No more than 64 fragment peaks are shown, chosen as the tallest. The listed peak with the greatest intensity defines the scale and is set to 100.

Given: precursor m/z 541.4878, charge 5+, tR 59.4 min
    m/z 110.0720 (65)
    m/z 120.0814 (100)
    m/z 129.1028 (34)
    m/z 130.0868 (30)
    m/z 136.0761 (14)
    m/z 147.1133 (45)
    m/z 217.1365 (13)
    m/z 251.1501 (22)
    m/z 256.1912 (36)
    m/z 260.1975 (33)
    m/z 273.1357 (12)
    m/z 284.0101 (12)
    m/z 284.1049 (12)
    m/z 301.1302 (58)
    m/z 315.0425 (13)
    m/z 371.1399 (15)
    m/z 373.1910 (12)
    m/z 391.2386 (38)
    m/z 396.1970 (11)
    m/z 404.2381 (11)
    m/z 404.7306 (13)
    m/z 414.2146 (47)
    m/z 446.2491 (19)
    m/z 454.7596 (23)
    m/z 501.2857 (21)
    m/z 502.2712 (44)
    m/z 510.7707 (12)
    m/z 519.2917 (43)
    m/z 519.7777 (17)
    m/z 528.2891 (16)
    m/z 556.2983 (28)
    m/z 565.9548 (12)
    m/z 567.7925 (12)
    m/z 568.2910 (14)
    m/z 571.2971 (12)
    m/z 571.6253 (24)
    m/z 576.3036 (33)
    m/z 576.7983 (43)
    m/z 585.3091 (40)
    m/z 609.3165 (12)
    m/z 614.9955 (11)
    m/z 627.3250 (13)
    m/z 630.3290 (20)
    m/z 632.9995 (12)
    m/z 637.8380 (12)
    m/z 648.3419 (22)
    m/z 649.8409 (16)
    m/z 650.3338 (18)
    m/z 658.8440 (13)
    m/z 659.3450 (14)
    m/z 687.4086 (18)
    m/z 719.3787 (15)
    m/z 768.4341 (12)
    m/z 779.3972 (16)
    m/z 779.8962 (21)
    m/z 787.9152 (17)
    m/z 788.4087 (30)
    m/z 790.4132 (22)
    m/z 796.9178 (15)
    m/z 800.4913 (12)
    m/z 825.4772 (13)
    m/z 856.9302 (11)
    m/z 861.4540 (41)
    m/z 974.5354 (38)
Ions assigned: 147.11 y1 +K; 260.20 y2 +L; 391.24 y3 +M; 648.34 y5 +EQ; 719.38 y6 +A; 790.41 y7 +A; 861.45 y8 +A; 974.54 y9 +L; 556.30 y10^2 +H; 637.84 y11^2 +Y; 825.48 b7; 528.29 b9^2 +TE; 585.31 b10^2 +N; 658.84 b11^2 +F; 796.92 b13^2 +LY; 615.00 b15^3 +HL; 129.10 y1-H2O; 130.09 y1-NH3; 501.29 y4-H2O; 502.27 y4-NH3; 630.33 y5-H2O; 404.24 b7-H2O^2; 404.73 b7-NH3^2; 454.76 b8-H2O^2; 519.78 b9-NH3^2; 576.30 b10-H2O^2; 576.80 b10-NH3^2; 649.84 b11-H2O^2; 650.33 b11-NH3^2; 787.92 b13-H2O^2; 788.41 b13-NH3^2; 856.93 b14-NH3^2; 251.15 internal-HL; 273.14 internal-YH-CO; 301.13 internal-YH; 373.19 internal-QML; 414.21 internal-LYH; 110.07 H immonium; 120.08 F immonium; 136.08 Y immonium; 659.35 b11^2+i
Sequence: QKRFPPATENFLYHLAAAEQMLK (confident, 99%)
Mods: none; Elemental formula: C124H191N33O33S; Share of listed intensity explained: 75%; Backbone bonds with an ion: 14 of 22; Measured neutral mass: 2702.403 Da; Stretches of unproven order: Q1-A7, T8-E9, E19-Q20

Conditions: Sample organism: Homo sapiens. Protease: trypsin. The method of fragmentation was HCD.